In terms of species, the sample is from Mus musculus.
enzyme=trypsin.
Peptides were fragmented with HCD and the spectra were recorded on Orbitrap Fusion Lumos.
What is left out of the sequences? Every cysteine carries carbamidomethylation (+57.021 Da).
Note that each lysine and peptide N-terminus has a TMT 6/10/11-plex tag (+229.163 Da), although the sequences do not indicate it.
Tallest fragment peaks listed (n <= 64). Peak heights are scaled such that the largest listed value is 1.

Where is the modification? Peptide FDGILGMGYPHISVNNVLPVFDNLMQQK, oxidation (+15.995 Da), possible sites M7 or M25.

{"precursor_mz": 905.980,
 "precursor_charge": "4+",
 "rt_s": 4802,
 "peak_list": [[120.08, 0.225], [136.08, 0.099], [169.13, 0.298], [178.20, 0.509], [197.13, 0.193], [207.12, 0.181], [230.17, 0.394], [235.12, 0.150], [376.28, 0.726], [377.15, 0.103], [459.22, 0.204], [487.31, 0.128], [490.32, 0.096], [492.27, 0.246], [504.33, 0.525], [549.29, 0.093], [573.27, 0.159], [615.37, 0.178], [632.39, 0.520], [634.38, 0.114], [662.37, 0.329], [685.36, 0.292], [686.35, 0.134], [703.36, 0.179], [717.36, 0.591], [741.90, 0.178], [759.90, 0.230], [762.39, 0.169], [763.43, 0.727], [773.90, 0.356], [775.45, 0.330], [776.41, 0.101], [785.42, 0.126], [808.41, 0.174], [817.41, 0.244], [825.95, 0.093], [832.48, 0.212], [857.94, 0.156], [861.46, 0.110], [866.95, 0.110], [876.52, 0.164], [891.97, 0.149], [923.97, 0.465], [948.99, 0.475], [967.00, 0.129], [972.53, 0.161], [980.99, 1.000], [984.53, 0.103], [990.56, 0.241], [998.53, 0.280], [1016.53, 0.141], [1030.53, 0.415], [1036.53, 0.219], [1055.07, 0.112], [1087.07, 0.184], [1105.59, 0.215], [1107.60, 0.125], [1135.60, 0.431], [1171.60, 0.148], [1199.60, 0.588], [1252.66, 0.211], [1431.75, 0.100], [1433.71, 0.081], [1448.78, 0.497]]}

The site is M7, and the peptide is written FDGILGM[+15.9949]GYPHISVNNVLPVFDNLMQQK. Localization to M7 is in line with b_11 2+ at 717.36, y_4 at 763.43 and b_16 2+ at 980.99; localization to M25 is not.

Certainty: very strong
Identified fragments:
imm F: 120.08
imm Y: 136.08
PV-CO internal: 169.13
PV internal: 197.13
PH-CO internal: 207.12
tag ion: 230.17
PH internal: 235.12
y_1: 376.28
FDN internal: 377.15
PVFD internal: 459.22
y_2-NH3: 487.31
b_2: 492.27
y_2: 504.33
b_3: 549.29
PVFDN internal: 573.27
y_3-NH3: 615.37
y_3: 632.39
a_4: 634.38
b_4: 662.37
PVFDNL internal: 686.35
b_11 2+: 717.36
y_4: 763.43
b_12 2+: 773.90
b_5: 775.45
b_13-H2O 2+: 808.41
b_13 2+: 817.41
b_6: 832.48
b_14-H2O 2+: 857.94
b_14 2+: 866.95
y_5: 876.52
b_15 2+: 923.97
b_8-CH4SO: 972.53
b_16 2+: 980.99
y_6: 990.56
b_17 2+: 1030.53
b_8: 1036.53
b_18 2+: 1087.07
y_7: 1105.59
b_19 2+: 1135.60
a_9: 1171.60
b_9: 1199.60
y_8: 1252.66
y_10-NH3: 1431.75
b_11: 1433.71
y_10: 1448.78